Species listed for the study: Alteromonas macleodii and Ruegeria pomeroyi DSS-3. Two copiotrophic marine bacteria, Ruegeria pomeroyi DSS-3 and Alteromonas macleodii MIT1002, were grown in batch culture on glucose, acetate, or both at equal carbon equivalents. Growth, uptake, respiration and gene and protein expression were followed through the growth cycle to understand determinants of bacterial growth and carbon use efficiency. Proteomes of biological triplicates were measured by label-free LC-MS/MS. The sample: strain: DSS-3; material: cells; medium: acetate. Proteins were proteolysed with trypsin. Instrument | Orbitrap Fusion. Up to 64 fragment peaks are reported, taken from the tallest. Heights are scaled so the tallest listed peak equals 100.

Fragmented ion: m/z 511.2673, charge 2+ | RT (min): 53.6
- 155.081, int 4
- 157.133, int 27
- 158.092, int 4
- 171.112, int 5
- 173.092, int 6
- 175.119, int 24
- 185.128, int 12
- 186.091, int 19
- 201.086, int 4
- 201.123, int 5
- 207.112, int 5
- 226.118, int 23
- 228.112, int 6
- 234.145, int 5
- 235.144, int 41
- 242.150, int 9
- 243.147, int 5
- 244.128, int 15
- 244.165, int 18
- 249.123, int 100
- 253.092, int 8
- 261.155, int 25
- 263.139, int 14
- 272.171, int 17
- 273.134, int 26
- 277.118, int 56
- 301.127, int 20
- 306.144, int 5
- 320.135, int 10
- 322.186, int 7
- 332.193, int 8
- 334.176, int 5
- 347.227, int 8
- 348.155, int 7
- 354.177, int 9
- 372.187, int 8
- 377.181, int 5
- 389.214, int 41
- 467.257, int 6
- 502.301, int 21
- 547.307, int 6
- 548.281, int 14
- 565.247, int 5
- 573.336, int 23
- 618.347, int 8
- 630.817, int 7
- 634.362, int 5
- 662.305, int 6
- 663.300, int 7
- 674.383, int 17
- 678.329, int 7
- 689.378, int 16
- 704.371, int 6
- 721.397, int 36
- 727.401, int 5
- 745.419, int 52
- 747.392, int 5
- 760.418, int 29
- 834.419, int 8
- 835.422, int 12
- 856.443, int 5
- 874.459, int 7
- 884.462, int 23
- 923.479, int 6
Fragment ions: {"155.081": "internal AT-H2O", "157.133": "internal AI-CO", "171.112": "internal IG", "173.092": "internal AT", "185.128": "internal AI", "201.086": "internal EA", "242.150": "internal AIG", "243.147": "y2-H2O", "244.128": "y2-NH3", "249.123": "a2", "261.155": "y2", "277.118": "b2", "332.193": "y3", "348.155": "b3", "372.187": "y4-NH3", "389.214": "y4", "502.301": "y5", "573.336": "y6", "674.383": "y7", "745.419": "y8", "856.443": "y9-H2O", "874.459": "y9"}
Rank 1: FEATAIGANK
Chance of being right: 0.99
PTMs: none; Molecular formula: C45H72N12O15; Monoisotopic mass: 1020.5240 Da; Precursor error: -3.9 ppm; Matched intensity: 48%; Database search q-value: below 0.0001; Taxon: Ruegeria pomeroyi; Measured neutral mass: 1020.520 Da; Order not fixed by the main ion series: N9-K10
Apparently also in the isolation window: VYAAAAESIK, charge 2, m/z 511.78; its peaks: b2 263.139, b3 334.176, y3 347.227, y5 547.307, y6 618.347, y7 689.378, y8 760.418, y9 923.479